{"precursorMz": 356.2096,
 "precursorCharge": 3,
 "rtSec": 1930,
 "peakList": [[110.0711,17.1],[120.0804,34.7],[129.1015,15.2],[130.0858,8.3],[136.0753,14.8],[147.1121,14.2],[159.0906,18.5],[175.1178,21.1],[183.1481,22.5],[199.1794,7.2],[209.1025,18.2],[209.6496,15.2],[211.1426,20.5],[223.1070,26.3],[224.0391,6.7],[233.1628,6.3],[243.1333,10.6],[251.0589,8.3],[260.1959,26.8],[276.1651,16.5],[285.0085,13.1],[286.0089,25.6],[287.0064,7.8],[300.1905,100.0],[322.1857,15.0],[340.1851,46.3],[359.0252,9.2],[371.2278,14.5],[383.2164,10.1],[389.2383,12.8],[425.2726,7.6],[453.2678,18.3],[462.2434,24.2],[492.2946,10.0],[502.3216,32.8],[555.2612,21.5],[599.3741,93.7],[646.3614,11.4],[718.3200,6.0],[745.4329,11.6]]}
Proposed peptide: IAHVALWTR
Assignment confidence: high
Molecular formula: C50H79N15O11; Matched intensity: 18%; Neutral mass: 1065.607 Da; Residues the ladder does not order: I1-H3
Fragment assignments: 175.1178 (y1); 276.1651 (y2); 462.2434 (y3); 646.3614 (y5); 745.4329 (y6); 322.1857 (b3); 492.2946 (b5); 110.0711 (immonium H); 159.0906 (immonium W)

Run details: Cleaved with trypsin. The instrument was Q Exactive HF.